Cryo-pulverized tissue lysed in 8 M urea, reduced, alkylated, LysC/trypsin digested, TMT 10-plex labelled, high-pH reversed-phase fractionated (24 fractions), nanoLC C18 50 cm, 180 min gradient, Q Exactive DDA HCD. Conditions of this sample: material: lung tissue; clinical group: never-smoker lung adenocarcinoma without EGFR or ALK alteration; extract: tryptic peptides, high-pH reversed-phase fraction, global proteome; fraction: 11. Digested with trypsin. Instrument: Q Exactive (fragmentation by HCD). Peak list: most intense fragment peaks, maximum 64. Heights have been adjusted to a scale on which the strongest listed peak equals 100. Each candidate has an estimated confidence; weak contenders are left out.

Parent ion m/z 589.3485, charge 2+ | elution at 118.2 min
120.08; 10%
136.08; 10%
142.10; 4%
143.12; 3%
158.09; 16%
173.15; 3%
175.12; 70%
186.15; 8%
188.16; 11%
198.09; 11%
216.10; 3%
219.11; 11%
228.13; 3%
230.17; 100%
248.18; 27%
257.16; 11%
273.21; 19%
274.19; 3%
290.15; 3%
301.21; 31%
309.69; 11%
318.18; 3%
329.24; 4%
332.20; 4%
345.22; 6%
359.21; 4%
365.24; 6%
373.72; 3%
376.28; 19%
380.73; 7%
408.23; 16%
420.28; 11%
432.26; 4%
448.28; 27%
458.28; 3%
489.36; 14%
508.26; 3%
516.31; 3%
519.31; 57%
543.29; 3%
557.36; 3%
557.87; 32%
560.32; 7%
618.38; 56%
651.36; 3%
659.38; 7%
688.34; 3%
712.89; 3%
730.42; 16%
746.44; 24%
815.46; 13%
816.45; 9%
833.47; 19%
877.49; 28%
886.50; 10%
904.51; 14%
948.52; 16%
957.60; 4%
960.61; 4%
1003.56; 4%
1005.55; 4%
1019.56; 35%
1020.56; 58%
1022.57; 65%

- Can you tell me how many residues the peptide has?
  Residue count: 9.

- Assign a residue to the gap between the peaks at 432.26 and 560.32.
  The two peaks differ by 128.06; this matches glutamine (Q), residue mass 128.06.

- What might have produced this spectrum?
  [TMT6plex]-AFAVQSAVR (prob. 0.99)

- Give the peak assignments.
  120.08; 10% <imm F>
136.08; 10% <?>
142.10; 4% <?>
143.12; 3% <?>
158.09; 16% <y1-NH3>
173.15; 3% <?>
175.12; 70% <y1>
186.15; 8% <?>
188.16; 11% <?>
198.09; 11% <internal QS-H2O>
216.10; 3% <internal QS>
219.11; 11% <internal FA>
228.13; 3% <internal VQ>
230.17; 100% <whole tag>
248.18; 27% <?>
257.16; 11% <y2-NH3>
273.21; 19% <a1>
274.19; 3% <y2>
290.15; 3% <?>
301.21; 31% <b1>
309.69; 11% <?>
318.18; 3% <internal FAV>
329.24; 4% <?>
332.20; 4% <?>
345.22; 6% <y3>
359.21; 4% <?>
365.24; 6% <?>
373.72; 3% <?>
376.28; 19% <?>
380.73; 7% <?>
408.23; 16% <?>
420.28; 11% <a2>
432.26; 4% <y4>
448.28; 27% <b2>
458.28; 3% <?>
489.36; 14% <?>
508.26; 3% <?>
516.31; 3% <?>
519.31; 57% <b3>
543.29; 3% <y5-NH3>
557.36; 3% <?>
557.87; 32% <?>
560.32; 7% <y5>
618.38; 56% <b4>
651.36; 3% <?>
659.38; 7% <y6>
688.34; 3% <?>
712.89; 3% <?>
730.42; 16% <y7>
746.44; 24% <b5>
815.46; 13% <b6-H2O>
816.45; 9% <b6-NH3>
833.47; 19% <b6>
877.49; 28% <y8>
886.50; 10% <b7-H2O>
904.51; 14% <b7>
948.52; 16% <?>
957.60; 4% <?>
960.61; 4% <?>
1003.56; 4% <?>
1005.55; 4% <?>
1019.56; 35% <?>
1020.56; 58% <?>
1022.57; 65% <?>

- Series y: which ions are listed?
  y1, y2, y3, y4, y5, y6, y7 and y8.

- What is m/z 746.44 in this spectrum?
  m/z 746.44 = b5; the first 5 residues (AFAVQ), charge 1+.

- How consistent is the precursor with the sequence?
  Calc. m/z 589.3482, error +0.6 ppm.

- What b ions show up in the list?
  b1, b2, b3, b4, b5, b6 and b7.